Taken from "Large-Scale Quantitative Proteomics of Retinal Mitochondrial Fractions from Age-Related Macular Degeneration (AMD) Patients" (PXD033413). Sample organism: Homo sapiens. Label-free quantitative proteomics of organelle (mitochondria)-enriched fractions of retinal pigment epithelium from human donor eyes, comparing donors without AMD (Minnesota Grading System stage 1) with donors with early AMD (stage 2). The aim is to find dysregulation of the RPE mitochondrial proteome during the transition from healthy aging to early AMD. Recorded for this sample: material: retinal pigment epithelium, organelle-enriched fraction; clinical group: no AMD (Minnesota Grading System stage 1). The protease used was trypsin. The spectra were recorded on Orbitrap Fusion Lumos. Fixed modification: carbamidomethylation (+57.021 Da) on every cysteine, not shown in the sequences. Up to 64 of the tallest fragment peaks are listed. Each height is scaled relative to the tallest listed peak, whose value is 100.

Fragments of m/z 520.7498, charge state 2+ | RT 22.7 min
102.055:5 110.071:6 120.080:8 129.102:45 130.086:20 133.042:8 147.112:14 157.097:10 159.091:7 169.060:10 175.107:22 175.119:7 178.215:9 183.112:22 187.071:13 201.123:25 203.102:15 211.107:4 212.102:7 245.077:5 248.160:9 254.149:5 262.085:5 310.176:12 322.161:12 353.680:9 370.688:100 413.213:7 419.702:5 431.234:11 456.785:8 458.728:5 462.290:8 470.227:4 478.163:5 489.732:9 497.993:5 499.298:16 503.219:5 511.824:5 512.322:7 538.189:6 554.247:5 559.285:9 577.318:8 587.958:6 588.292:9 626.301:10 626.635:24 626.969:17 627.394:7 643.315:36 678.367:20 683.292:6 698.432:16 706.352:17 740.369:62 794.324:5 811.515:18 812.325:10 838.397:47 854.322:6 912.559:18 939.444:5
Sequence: TTCTDTLTK (prob. 0.99)
Chemical formula: C41H73N11O18S; Monoisotopic mass: 1039.4856 Da; Bond coverage: 7 of 8; Species: Homo sapiens; Neutral mass: 1039.485 Da
Peak assignments: 129.102 -> y1-H2O; 130.086 -> y1-NH3; 133.042 -> imm C(cam); 147.112 -> y1; 175.107 -> a2; 203.102 -> b2; 248.160 -> y2; 419.702 -> y7²⁺; 462.290 -> y4; 470.227 -> y8²⁺; 478.163 -> int. TCTD; 577.318 -> y5; 678.367 -> y6; 838.397 -> y7; 939.444 -> y8
Likely also present: KTLAKPNIR, charge 2, m/z 520.83; its peaks: 175.119 -> y1; 499.298 -> y4; 627.394 -> y5; 698.432 -> y6; 811.515 -> y7; 912.559 -> y8